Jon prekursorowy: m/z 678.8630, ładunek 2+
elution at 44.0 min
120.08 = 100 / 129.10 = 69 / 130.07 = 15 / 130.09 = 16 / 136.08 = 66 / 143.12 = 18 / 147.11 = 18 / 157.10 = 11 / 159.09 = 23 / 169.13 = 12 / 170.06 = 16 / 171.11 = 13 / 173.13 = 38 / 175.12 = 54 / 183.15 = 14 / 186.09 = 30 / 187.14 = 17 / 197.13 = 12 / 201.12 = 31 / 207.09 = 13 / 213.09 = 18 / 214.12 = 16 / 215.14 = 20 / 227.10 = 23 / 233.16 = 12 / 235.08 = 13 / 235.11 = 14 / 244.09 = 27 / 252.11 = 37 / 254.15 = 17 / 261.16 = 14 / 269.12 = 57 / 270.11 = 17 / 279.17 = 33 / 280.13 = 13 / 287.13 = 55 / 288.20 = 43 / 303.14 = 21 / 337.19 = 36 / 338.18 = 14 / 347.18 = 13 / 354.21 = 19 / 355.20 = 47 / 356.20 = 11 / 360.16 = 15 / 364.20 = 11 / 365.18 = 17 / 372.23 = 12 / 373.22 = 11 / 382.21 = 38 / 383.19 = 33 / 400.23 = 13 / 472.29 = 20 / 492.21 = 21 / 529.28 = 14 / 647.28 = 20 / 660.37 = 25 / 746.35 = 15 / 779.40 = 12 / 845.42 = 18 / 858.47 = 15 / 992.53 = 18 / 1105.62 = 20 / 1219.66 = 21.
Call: HNLNYWQLLR (prob. 0.99)
PTMs: none; Formula: C63H93N19O15; Calculated mass: 1355.7099 Da; Explained intensity: 20%; Bonds covered: 5 of 9; Species: Mus musculus; Order not fixed by the main ion series: N4-L8
Annotation: immonium Y at 136.08, immonium W at 159.09, y1 at 175.12, b2-NH3 at 235.08, b2 at 252.11, y2 at 288.20, b3-H2O at 347.18, y7 at 992.53, y8 at 1105.62, y9 at 1219.66

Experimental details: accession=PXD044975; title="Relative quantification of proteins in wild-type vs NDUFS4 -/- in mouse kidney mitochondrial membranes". Source species: Mus musculus. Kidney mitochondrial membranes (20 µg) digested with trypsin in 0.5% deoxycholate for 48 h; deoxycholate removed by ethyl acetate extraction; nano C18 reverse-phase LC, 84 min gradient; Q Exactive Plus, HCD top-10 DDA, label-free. Recorded for this sample: material: kidney mitochondrial membranes; genotype: wild type; health: healthy; time: age 4-5 weeks. Peptides were produced with trypsin as the protease. The method of fragmentation was HCD.